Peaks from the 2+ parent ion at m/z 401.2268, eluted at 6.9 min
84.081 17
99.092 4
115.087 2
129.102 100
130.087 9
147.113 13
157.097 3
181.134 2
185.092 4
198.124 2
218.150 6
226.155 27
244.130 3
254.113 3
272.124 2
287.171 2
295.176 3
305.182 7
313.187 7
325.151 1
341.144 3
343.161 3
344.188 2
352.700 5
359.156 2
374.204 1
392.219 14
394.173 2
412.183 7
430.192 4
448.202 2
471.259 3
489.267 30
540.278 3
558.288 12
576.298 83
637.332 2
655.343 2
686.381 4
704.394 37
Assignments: 84.08 [imm(K-NH3)]; 129.10 [y1-H2O+]; 130.09 [y1-NH3+]; 147.11 [y1+]; 157.10 [internal SP-CO]; 185.09 [internal SP]; 218.15 [y2+]; 226.16 [b2+]; 254.11 [internal SPS-H2O]; 272.12 [internal SPS]; 287.17 [y3-H2O+]; 295.18 [b3-H2O+]; 305.18 [y3+]; 313.19 [b3+]; 343.16 [internal PSSA]; 344.19 [y7-NH3++]; 352.70 [y7++]; 359.16 [internal SPSS]; 374.20 [y4-H2O+]; 471.26 [y5-H2O+]; 489.27 [y5+]; 558.29 [y6-H2O+]; 576.30 [y6+]; 637.33 [b7-H2O+]; 655.34 [b7+]; 686.38 [y7-H2O+]; 704.39 [y7+]
Rank 1: PKSPSSAK
Reliability: 99%
Elemental formula: C34H60N10O12
Share of listed intensity explained: 89%
Bonds covered: 6 of 7
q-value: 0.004
Residues the ladder does not order: P4-S5

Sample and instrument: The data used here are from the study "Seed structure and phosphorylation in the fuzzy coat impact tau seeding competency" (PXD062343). organism=Homo sapiens. The digest was prepared with trypsin. Instrument: Orbitrap Exploris 480, HCD.